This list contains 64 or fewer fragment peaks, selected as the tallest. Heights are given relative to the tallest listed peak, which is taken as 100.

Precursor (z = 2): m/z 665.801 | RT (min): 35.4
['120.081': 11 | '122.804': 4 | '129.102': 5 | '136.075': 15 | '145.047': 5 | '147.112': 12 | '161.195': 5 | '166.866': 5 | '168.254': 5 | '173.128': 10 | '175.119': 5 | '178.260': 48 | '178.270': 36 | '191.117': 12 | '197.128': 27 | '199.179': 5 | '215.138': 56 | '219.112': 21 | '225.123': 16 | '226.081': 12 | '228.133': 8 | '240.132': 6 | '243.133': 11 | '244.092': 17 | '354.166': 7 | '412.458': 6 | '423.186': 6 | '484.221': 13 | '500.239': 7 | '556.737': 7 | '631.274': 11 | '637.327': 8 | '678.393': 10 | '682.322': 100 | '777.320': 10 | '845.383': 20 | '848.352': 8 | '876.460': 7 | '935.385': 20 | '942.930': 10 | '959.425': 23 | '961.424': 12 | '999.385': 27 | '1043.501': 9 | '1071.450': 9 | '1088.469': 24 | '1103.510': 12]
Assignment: EIENYPTC[Propionamide]YK, likely, 75%
Fragment annotation: 129.10 is y(1)-H2O, 136.08 is Imm-Y, 147.11 is y(1), 215.14 is a(2), 225.12 is b(2)-H2O, 226.08 is internal EN-H2O, 243.13 is b(2), 244.09 is internal EN, 354.17 is b(3)-H2O, 484.22 is y(3), 631.27 is b(5)-H2O, 682.32 is y(5), 845.38 is y(6), 959.43 is y(7), 1071.45 is y(8)-NH3, 1088.47 is y(8)

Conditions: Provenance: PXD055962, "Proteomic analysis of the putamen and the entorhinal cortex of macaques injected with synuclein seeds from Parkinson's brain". Experimental condition: organism: Papio (baboon). The digestion used trypsin. Fragmentation by HCD; spectra measured on Orbitrap Fusion Lumos.